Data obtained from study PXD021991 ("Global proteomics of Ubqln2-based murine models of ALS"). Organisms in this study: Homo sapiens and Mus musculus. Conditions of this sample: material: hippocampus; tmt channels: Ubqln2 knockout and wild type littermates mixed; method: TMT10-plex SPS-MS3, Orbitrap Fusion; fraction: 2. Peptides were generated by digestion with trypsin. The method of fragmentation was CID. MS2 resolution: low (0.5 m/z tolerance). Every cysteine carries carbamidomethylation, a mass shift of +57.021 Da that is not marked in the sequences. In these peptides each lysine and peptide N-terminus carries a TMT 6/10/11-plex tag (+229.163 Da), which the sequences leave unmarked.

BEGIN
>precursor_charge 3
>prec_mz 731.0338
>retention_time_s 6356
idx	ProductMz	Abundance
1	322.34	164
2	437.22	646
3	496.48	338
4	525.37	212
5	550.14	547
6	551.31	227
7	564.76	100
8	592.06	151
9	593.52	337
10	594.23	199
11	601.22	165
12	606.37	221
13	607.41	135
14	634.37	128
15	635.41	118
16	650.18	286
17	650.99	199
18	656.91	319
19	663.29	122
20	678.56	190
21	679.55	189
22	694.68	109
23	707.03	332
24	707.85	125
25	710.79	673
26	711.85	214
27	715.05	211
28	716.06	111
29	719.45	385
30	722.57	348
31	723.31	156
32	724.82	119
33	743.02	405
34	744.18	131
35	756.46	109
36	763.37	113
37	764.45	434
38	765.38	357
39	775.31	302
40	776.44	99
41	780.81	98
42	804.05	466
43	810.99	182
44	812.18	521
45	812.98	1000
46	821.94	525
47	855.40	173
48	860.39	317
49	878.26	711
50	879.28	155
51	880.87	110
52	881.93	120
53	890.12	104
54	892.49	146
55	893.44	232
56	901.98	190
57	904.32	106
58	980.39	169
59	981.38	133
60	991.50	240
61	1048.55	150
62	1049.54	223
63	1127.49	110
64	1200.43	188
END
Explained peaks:
878.26  b13++
437.22  y3
550.14  y4
764.45  y6
656.91  b9++
650.18  y11++
991.50  b6
551.31  y4 isotope
606.37  b8++ or a3
715.05  y12++
1200.43  y10
980.39  y8
601.22  y10++
322.34  y2
1048.55  b7
892.49  b5
981.38  y8 isotope
634.37  b3
663.29  y5
763.37  b4
Candidate sequences:
* QYLEEVGYTDTILDM[Oxidation]R [confident]
Modified residues: oxidation on M15 | Elemental formula: C93[13C]4H152N21[15N]O33S | Calculated mass: 2190.0717 Da | Share of listed intensity explained: 33% | Backbone bonds with an ion: 12 of 15 | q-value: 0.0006 | Neutral mass: 2190.080 Da